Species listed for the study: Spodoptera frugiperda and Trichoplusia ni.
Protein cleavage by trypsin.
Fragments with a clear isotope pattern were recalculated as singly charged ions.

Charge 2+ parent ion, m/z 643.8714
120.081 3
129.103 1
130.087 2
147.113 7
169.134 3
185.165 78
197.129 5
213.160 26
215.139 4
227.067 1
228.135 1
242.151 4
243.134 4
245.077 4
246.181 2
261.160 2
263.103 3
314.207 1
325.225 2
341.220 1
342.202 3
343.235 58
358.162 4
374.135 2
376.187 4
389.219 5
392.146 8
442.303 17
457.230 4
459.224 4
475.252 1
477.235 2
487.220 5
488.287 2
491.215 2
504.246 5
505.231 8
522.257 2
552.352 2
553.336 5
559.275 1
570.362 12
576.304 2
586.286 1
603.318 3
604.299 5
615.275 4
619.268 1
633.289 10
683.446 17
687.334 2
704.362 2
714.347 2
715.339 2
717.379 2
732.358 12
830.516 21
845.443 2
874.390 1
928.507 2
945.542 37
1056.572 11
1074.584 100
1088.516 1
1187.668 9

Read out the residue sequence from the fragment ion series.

Converting the precursor at m/z 643.8714 (2+) to neutral mass gives 1285.728 Da.

y-ion series, C-terminus onward, starting at 19.018 (water plus a proton):
y1 147.113: +128.095 = K
y2 246.181: +99.068 = V
y3 343.235: +97.054 = P
y4 442.303: +99.068 = V
y5 570.362: +128.059 = Q
y6 683.446: +113.084 = L/I
y7 830.516: +147.070 = F
y8 945.542: +115.026 = D
y9 1074.584: +129.042 = E
y10 1187.668: +113.084 = L/I
Delta mass, final y ion to intact peptide (MH+): 99.07 = V

b-ion series, N-terminus onward, starting at 1.007 (a proton):
b2 213.160: +212.153 = a gap, perhaps L/I + V
b3 342.202: +129.042 = E
b4 457.230: +115.028 = D
b5 604.299: +147.069 = F
b6 717.379: +113.080 = L/I
b7 845.443: +128.064 = Q

Matched to VIEDFLQVPVK, 1285.728 Da calc. Note that the steps do not separate L from I.

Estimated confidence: 99%
Marked peaks: 1074.584 (y9), 185.165 (a2), 343.235 (y3), 945.542 (y8), 213.160 (b2), 830.516 (y7), 683.446 (y6), 442.303 (y4), 570.362 (y5), 1056.572 (y9-H2O), 1187.668 (y10), 392.146 (int EDF), 505.231 (int IEDF), 147.113 (y1), 504.246 (int DFLQ), 389.219 (int FLQ), 604.299 (b5), 197.129 (int VP), 553.336 (y5-NH3), 457.230 (b4), 243.134 (int IE), 358.162 (int IED), 215.139 (int IE-CO), 376.187 (int DFL), 242.151 (int LQ), 245.077 (int ED), 169.134 (int VP-CO), 342.202 (b3), 120.081 (imm. F), 263.103 (int DF), 374.135 (int EDF-H2O), 845.443 (b7), 576.304 (a5), 246.181 (y2), 325.225 (y3-H2O), 130.087 (y1-NH3), 488.287 (int FLQV), 928.507 (y8-NH3), 261.160 (int FL), 717.379 (b6), 228.135 (int QV), 341.220 (int LQV), 586.286 (b5-H2O), 129.103 (y1-H2O), 314.207 (a3), 227.067 (int ED-H2O)